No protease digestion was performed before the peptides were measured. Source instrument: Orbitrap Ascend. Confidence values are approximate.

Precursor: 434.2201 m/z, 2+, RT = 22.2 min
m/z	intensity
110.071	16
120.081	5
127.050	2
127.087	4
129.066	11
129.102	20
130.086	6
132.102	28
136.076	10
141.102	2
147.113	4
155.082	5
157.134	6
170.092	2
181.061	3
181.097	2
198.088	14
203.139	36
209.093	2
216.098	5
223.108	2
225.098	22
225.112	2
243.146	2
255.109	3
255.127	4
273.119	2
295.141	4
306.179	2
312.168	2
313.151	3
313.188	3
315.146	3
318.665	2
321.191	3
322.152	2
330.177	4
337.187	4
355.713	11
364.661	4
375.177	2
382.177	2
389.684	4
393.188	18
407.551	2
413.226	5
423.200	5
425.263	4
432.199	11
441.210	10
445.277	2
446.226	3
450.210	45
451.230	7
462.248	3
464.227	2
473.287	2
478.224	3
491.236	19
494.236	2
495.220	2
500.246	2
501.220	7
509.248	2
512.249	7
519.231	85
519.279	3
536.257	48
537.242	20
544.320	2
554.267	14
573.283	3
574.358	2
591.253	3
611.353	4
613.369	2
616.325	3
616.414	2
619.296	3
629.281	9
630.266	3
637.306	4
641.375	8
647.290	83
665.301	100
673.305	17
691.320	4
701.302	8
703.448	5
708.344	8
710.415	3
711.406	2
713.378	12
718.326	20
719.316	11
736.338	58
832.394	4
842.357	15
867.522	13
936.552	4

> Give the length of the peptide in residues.
9 residues.

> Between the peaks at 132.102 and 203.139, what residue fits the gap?
The match is alanine (A): gap 71.037, residue mass 71.037.

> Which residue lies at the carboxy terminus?
Leucine or isoleucine (L/I).

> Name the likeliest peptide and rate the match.
HSPAGSQAL
Estimated probability: 99%

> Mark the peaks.
665.301 (b7); 519.231 (b6-H2O); 647.290 (b7-H2O); 736.338 (b8); 450.210 (b5); 203.139 (y2); 132.102 (y1); 225.098 (b2); 718.326 (b8-H2O); 537.242 (b6); 393.188 (b4); 110.071 (immonium H); 198.088 (internal-SQ-H2O); 719.316 (b8-NH3); 129.066 (internal-AG); 432.199 (b5-H2O); 441.210 (internal-PAGSQ); 708.344 (a8); 512.249 (internal-PAGSQA); 216.098 (internal-SQ); 637.306 (a7); 255.109 (internal-GSQ-H2O); 313.151 (internal-SPAG); 313.188 (y3-H2O); 322.152 (b3); 273.119 (internal-GSQ); 509.248 (a6); 375.177 (b4-H2O)

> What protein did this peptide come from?
NF-X1-type zinc finger protein NFXL1 (NFXL1, Q6ZNB6), residues 64 to 72.